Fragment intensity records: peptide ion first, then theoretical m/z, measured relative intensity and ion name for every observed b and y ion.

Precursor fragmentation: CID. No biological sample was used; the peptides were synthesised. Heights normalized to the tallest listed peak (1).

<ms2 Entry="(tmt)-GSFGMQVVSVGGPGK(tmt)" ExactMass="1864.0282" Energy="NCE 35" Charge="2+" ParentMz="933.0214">
<mzs>644.393 830.493 1035.549 837.413 1122.582 743.461 587.371 530.350 376.276 1335.693 709.354 1028.630 936.481 1278.671 1221.650 1156.689 521.292 578.314 1344.751 1489.767 374.224 1287.729 1491.819 287.192 433.297 1578.851 514.819 789.929 415.750</mzs>
<intensities>1.000 0.800 0.640 0.630 0.330 0.300 0.290 0.270 0.230 0.230 0.220 0.210 0.200 0.190 0.180 0.110 0.100 0.100 0.090 0.070 0.060 0.050 0.040 0.030 0.030 0.030 0.020 0.020 0.010</intensities>
<label>"y5" "y7" "b8" "b6" "b9" "y6" "y4" "y3" "y1" "b12" "b5" "y9" "b7" "b11" "b10" "y10" "b3" "b4" "y12" "b14" "b2" "y11" "y13" "b1" "y2" "y14" "y9^2+" "y14^2+" "y7^2+"</label>
</ms2>

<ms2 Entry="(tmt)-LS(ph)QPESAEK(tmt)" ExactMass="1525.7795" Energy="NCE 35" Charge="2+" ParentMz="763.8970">
<mzs>889.483 1017.541 663.387 376.276 343.254 638.311 1151.518 505.318 864.407 576.355 510.253 792.430 1184.540</mzs>
<intensities>1.000 0.320 0.190 0.170 0.150 0.100 0.090 0.070 0.070 0.060 0.050 0.030 0.030</intensities>
<label>"y6" "y7" "y4" "y1" "b1" "b3" "b8" "y2" "b5" "y3" "b2" "y5" "y8"</label>
</ms2>

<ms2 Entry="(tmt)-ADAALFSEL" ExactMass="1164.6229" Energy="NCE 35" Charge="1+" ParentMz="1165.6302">
<mzs>818.461 671.393 1034.536 558.308 905.493 416.234 487.271</mzs>
<intensities>1.000 0.950 0.950 0.650 0.470 0.400 0.260</intensities>
<label>"b6" "b5" "b8" "b4" "b7" "b2" "b3"</label>
</ms2>

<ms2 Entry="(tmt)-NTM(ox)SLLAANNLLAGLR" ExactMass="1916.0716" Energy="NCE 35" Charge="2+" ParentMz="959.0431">
<mzs>1012.590 905.496 1125.674 941.553 1325.790 792.412 870.516</mzs>
<intensities>1.000 0.750 0.750 0.500 0.500 0.250 0.250</intensities>
<label>"y10" "b6" "y11" "y9" "y13" "b5" "y8"</label>
</ms2>

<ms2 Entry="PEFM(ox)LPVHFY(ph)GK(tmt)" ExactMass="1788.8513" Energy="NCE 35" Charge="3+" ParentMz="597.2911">
<mzs>782.385 578.791 635.333 708.851 480.731 412.201 676.327 484.239 227.103 823.395 376.276 433.297 634.291 846.907 557.773 374.171 521.206 830.412 530.265 679.288 960.454 967.471 707.799 731.343 1156.575</mzs>
<intensities>1.000 0.500 0.360 0.230 0.200 0.160 0.140 0.130 0.110 0.110 0.090 0.090 0.090 0.090 0.080 0.070 0.060 0.060 0.040 0.040 0.040 0.040 0.010 0.010 0.010</intensities>
<label>"y10^2+" "y7^2+" "y8^2+" "y9^2+" "y5^2+" "y4^2+" "y3" "b8^2+" "b2" "y4" "y1" "y2" "b5" "y11^2+" "b9^2+" "b3" "b4" "b7" "y6^2+" "b10^2+" "y5" "b8" "b11^2+" "b6" "y7"</label>
</ms2>

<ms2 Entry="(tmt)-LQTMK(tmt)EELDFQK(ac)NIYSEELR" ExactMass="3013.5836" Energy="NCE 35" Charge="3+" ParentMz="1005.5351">
<mzs>773.931 1468.743 1053.569 1110.111 796.384 911.495 977.973 659.876 1023.511 847.465 1193.616 716.418 1191.643 1420.743 595.354 909.468 1156.602 1272.646 1321.675 1336.676 1364.201 633.320 996.547 1431.828 343.254 471.313 1546.855 1583.770 530.833 572.361 703.401 848.931 913.452 1696.854 417.246 546.288 1060.659 1189.702 1299.680 1318.744 288.203 734.875 1222.122 1235.159 1693.923 1821.982 1825.897 398.695 597.312 661.341 792.389</mzs>
<intensities>1.000 0.300 0.240 0.200 0.190 0.170 0.170 0.160 0.140 0.130 0.130 0.120 0.100 0.090 0.080 0.080 0.080 0.070 0.070 0.070 0.070 0.060 0.060 0.060 0.050 0.050 0.050 0.050 0.040 0.040 0.040 0.040 0.040 0.040 0.030 0.030 0.030 0.030 0.030 0.030 0.020 0.020 0.020 0.020 0.020 0.020 0.020 0.010 0.010 0.010 0.010</intensities>
<label>"b9^2+" "y11" "b13^2+" "b14^2+" "y6" "b11^2+" "y15^2+" "b7^2+" "y8" "b10^2+" "y9" "b8^2+" "b15^2+" "b19^2+" "b6^2+" "y7" "y16^2+" "y18^2+" "y10" "y19^2+" "b18^2+" "y5" "b12^2+" "b8" "b1" "b2" "b9" "y12" "b5^2+" "b3" "b4" "y13^2+" "y14^2+" "y13" "y3" "y4" "b5" "b6" "b17^2+" "b7" "y2" "y11^2+" "y17^2+" "b16^2+" "b10" "b11" "y14" "y6^2+" "y9^2+" "y10^2+" "y12^2+"</label>
</ms2>